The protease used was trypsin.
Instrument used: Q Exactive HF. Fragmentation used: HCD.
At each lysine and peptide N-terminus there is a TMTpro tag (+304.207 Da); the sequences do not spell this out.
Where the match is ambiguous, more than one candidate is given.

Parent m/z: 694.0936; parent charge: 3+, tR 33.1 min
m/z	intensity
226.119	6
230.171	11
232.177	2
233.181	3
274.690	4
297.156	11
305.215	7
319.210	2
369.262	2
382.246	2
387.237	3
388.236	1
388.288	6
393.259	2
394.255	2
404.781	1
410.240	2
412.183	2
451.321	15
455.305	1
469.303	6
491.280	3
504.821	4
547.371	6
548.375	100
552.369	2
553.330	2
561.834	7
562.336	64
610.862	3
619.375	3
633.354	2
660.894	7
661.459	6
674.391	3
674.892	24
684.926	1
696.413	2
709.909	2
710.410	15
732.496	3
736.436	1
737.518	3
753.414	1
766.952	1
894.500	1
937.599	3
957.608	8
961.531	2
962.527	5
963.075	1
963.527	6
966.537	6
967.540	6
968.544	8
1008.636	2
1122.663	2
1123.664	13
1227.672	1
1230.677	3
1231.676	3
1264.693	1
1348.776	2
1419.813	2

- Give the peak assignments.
  451.32 → y1 +K
548.38 → y2 +P
274.69 → y2^2+
661.46 → y3 +I
732.50 → y4 +A
957.61 → y6 +PQ
737.52 → b1 +K
369.26 → b1^2+
404.78 → b2^2+ +A
937.60 → b3 +E
469.30 → b3^2+
1008.64 → b4 +A
504.82 → b4^2+
1123.66 → b5 +D
562.34 → b5^2+
610.86 → b6^2+ +P
1348.78 → b7 +Q
674.89 → b7^2+
1419.81 → b8 +A
710.41 → b8^2+
766.95 → b9^2+ +I
553.33 → b5-18^2+
226.12 → int(PQ)
297.16 → int(PQA)
410.24 → int(PQAI)
412.18 → int(ADPQ)
305.22 → intact tag

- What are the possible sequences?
  KAEADPQAIPK (99%)